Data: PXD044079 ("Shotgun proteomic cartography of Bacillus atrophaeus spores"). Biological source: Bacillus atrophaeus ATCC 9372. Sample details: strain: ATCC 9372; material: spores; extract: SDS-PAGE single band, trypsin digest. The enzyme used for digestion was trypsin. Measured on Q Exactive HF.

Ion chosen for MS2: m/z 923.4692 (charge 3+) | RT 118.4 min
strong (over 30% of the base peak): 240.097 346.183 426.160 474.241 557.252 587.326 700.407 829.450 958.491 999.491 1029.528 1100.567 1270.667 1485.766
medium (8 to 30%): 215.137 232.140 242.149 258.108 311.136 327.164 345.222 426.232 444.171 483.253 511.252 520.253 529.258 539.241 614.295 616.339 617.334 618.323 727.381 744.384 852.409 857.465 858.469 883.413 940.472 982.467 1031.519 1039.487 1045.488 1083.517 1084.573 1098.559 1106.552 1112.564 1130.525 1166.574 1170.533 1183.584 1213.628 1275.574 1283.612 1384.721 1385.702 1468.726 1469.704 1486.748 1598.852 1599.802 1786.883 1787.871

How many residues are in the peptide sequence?
The peptide is 27 residues long.

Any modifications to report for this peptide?
No reportable modification.

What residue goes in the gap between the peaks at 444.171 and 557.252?
Gap 113.081: leucine or isoleucine (L/I), residue mass 113.084.

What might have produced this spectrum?
EQADIPTGAVGMITNGLAAEEILQNGR
Match confidence: high, 99%
Other possibilities: none close

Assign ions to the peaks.
215.137 [int(IT)], 232.140 [y2], 240.097 [b2-H2O], 242.149 [int(LQ)], 258.108 [b2], 311.136 [b3-H2O], 327.164 [int(PTGA)], 346.183 [y3], 426.160 [b4-H2O], 426.232 [int(PTGAV)], 444.171 [b4], 474.241 [y4], 483.253 [int(PTGAVG)], 529.258 [a5], 539.241 [b5-H2O], 557.252 [b5], 587.326 [y5], 700.407 [y6], 829.450 [y7], 883.413 [b9], 940.472 [y8-H2O], 958.491 [y8], 982.467 [b10], 1029.528 [y9], 1039.487 [b11], 1100.567 [y10], 1106.552 [y22 2+], 1170.533 [b12], 1270.667 [y12], 1283.612 [b13], 1384.721 [y13], 1468.726 [y14-NH3], 1485.766 [y14], 1598.852 [y15], 1786.883 [y17]

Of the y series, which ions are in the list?
y2, y3, y4, y5, y6, y7, y8, y9, y10, y12, y13, y14, y15, y17 and y22.